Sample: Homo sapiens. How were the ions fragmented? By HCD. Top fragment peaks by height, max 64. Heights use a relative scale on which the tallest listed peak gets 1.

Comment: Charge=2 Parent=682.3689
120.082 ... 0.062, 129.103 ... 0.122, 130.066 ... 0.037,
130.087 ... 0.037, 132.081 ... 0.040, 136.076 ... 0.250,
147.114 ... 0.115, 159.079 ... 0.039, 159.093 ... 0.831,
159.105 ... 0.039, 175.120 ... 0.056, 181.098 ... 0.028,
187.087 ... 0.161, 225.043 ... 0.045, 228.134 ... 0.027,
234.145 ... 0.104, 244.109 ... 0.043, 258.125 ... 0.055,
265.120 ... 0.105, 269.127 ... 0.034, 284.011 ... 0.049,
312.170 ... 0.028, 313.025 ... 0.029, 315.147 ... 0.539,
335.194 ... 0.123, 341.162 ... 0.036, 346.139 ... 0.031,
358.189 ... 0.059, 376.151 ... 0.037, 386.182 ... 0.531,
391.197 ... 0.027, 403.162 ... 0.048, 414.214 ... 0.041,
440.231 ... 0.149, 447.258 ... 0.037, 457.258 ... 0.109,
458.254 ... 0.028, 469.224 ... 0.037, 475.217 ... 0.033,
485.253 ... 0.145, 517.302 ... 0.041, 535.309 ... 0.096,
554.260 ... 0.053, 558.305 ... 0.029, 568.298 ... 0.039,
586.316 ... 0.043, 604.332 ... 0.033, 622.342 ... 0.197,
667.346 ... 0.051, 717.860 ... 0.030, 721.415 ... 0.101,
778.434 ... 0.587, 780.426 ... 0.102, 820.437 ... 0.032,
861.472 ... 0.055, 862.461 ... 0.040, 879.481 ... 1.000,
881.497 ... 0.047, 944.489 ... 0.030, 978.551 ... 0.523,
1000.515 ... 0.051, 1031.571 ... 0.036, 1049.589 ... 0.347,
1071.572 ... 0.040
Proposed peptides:
1. AGWAVTGVSSLTSK, probability 99%
PTMs: none; Chemical formula: C60H98N16O20; Calculated mass: 1362.7143 Da; Bond coverage: 10 of 13; From protein: N-terminal kinase-like protein (SCYL1, Q96KG9); Organism: Homo sapiens; Neutral mass: 1362.723 Da
Fragment ions: 147.114 y1, 234.145 y2, 335.194 y3, 535.309 y5, 622.342 y6, 721.415 y7, 778.434 y8, 879.481 y9, 978.551 y10, 1049.589 y11, 315.147 b3, 386.182 b4, 485.253 b5, 129.103 y1-H2O, 130.087 y1-NH3, 517.302 y5-H2O, 604.332 y6-H2O, 861.472 y9-H2O, 862.461 y9-NH3, 1031.571 y11-H2O, 358.189 a4, 457.258 a5, 244.109 internal GW, 258.125 internal WA, 414.214 internal GWAV, 159.093 immonium W